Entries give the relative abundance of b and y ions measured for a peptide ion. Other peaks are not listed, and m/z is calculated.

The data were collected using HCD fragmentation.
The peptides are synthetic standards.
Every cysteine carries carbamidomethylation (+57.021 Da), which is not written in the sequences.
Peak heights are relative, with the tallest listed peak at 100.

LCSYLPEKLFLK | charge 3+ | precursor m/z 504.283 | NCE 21
147.113 2 y1
260.197 1 y2
274.122 22 b2
324.726 1 y5 2+
361.154 1 b3
437.773 8 y7 2+
494.315 4 y8 2+
520.349 1 y4
524.217 3 b4
552.792 1 b9 2+
575.847 4 y9 2+
619.363 100 y10 2+
626.326 1 b10 2+
637.301 2 b5
648.444 1 y5
682.868 1 b11 2+
699.378 52 y11 2+
777.487 1 y6
863.397 1 b7
874.540 9 y7
987.624 1 y8
1104.576 1 b9
1251.644 1 b10

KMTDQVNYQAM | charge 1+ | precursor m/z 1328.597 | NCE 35
150.058 3 y1
260.143 11 b2
349.154 7 y3
361.190 23 b3
476.217 44 b4
512.217 3 y4
604.276 33 b5
626.260 3 y5
703.344 100 b6
817.387 45 b7
853.387 3 y7
980.451 43 b8
1108.509 26 b9
1179.546 17 b10

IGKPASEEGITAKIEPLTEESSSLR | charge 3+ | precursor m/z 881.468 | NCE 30
171.113 3 b2
175.119 5 y1
299.208 7 b3
396.261 4 b4
467.298 3 b5
549.299 5 y5
559.788 5 y10 2+
641.854 3 b13 2+
678.342 3 y6
698.396 6 b14 2+
762.917 10 b15 2+
807.384 4 y7
812.415 3 b8
869.436 3 b9
908.432 7 y8
915.994 5 y17 2+
980.515 4 y18 2+
982.520 3 b10
1045.037 4 y19 2+
1088.553 11 y20 2+
1118.569 47 y10
1124.071 8 y21 2+
1154.605 8 b12
1172.598 100 y22 2+
1247.611 19 y11
1360.695 14 y12
1488.790 4 y13
1559.828 4 y14
1660.875 4 y15

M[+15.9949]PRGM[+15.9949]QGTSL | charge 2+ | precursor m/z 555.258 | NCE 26
132.102 13 y1
219.134 100 y2
320.182 8 y3
367.160 7 b6 2+
377.203 4 y4
395.670 31 b7 2+
401.197 6 b3
446.194 49 b8 2+
489.710 28 b9 2+
605.253 13 b5
733.312 28 b6
790.333 39 b7
891.381 95 b8
978.413 17 b9

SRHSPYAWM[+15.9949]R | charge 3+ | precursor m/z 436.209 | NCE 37
175.119 60 y1
191.103 24 b3 2+
234.619 28 b4 2+
244.140 47 b2
283.146 31 b5 2+
322.154 14 y2
364.677 4 b6 2+
381.199 49 b3
420.197 2 y6 2+
468.231 100 b4
508.234 18 y3
565.284 2 b5
579.271 35 y4
728.347 9 b6
742.334 16 y5
799.385 4 b7
839.387 3 y6

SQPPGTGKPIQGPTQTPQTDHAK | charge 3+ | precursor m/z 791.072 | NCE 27
147.113 5 y1
216.098 45 b2
313.151 4 b3
355.209 5 y3
398.701 3 y7 2+
612.304 6 y11 2+
640.815 10 y12 2+
796.395 23 y7
897.442 6 y8
981.506 7 y19 2+
1030.032 41 y20 2+
1078.558 100 y21 2+
1280.623 6 y12

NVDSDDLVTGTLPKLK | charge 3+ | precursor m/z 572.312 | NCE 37
147.113 25 y1
214.119 23 b2
260.197 21 y2
388.292 4 y3
429.276 4 y8 2+
485.345 100 y4
598.429 12 y5
646.231 5 b6
699.476 9 y6
756.498 43 y7
857.545 84 y8
956.614 33 y9
1184.725 3 y11

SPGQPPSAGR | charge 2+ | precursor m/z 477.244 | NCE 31
185.092 7 b2
242.114 6 b3
292.661 8 y6 2+
370.172 27 b4
487.262 7 y5
584.315 100 y6
769.395 17 y8

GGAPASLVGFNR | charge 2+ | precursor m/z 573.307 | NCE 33
115.050 3 b2
175.119 8 y1
186.087 10 b3
283.140 10 b4
289.162 7 y2
354.177 9 b5
396.722 1 y7 2+
436.230 10 y3
441.209 5 b6
480.767 94 y9 2+
493.252 99 y4
516.285 3 y10 2+
554.293 4 b7
592.320 86 y5
653.362 1 b8
705.404 35 y6
710.383 1 b9
792.436 100 y7
863.473 55 y8
960.526 39 y9
1031.563 1 y10

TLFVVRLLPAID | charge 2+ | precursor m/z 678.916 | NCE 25
134.045 2 y1
215.139 29 b2
247.129 30 y2
318.166 2 y3
358.726 1 b6 2+
362.207 11 b3
415.219 100 y4
461.276 3 b4
471.810 7 b8 2+
520.337 7 b9 2+
528.303 3 y5
555.855 11 b10 2+
560.344 1 b5
571.850 1 y10 2+
612.397 2 b11 2+
641.387 1 y6
716.445 2 b6
797.488 2 y7
829.529 4 b7
896.556 9 y8
942.614 53 b8
995.625 5 y9
1039.666 1 b9
1110.703 20 b10
1142.693 11 y10
1223.787 1 b11

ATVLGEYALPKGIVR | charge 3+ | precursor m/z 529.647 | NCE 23
173.092 10 b2
175.119 1 y1
272.160 6 b3
335.224 1 y6 2+
385.245 6 b4
391.766 2 y7 2+
427.285 1 y8 2+
442.266 1 b5
444.293 1 y4
508.816 4 y9 2+
573.338 5 y10 2+
601.848 100 y11 2+
658.390 76 y12 2+
669.441 7 y6
707.924 44 y13 2+
758.448 2 y14 2+
782.525 1 y7
853.562 1 y8
1016.625 1 y9
1202.689 1 y11

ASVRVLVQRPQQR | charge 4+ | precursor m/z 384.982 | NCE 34
159.076 3 b2
175.119 11 y1
207.627 1 b4 2+
257.161 1 b5 2+
264.648 4 y4 2+
303.178 1 y2
342.699 2 y5 2+
406.728 11 y6 2+
414.246 4 b4
427.262 6 y10 3+
427.266 6 b8 2+
431.236 2 y3
454.937 1 b12 3+
456.262 18 y7 2+
460.285 37 y11 3+
489.295 100 y12 3+
512.804 11 y8 2+
513.314 8 b5
528.289 18 y4
562.338 12 y9 2+
626.398 2 b6
640.389 1 y10 2+

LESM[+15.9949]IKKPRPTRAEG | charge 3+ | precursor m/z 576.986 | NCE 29
243.134 35 b2
506.288 18 y9 2+
570.336 22 y10 2+
626.878 27 y11 2+
700.396 13 y12 2+
743.912 100 y13 2+
808.433 27 y14 2+